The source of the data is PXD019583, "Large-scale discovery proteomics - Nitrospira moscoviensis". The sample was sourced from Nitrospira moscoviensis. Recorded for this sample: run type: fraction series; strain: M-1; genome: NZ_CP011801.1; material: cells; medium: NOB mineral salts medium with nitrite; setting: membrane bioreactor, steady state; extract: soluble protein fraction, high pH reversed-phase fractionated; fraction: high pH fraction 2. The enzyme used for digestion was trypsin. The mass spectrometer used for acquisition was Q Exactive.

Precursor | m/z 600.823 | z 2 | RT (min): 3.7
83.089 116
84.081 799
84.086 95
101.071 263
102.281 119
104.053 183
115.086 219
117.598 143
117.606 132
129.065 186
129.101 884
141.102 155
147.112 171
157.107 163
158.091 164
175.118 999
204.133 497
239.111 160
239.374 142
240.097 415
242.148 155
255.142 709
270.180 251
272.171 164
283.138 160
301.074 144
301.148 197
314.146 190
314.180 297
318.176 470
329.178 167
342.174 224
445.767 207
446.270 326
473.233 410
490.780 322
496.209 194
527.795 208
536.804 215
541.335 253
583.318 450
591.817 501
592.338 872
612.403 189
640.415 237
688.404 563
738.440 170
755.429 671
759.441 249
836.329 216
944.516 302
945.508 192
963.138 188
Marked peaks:
175.12	y1
688.40	y7
759.44	y8
944.52	y10
536.80	y11^2
314.15	b3
157.11	y1-H2O
158.09	y1-NH3
527.80	y11-H2O^2
239.11	b2-H2O
240.10	b2-NH3
496.21	b5-NH3
101.07	a1
591.82	p-H2O^2
329.18	internal GTGL
84.08	immonium K-NH3
Peptide candidates:
* QQGQAGGTGLKR	very high, 99%
Modifications: none
Chemical formula: C48H85N19O17
Cleavages seen: 6 of 11
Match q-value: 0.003
Protein: Putative Response regulator, CheY like (Modular protein) (NITMOv2_2469, A0A0K2GE55)
Order not shown by the fragments: G6-K11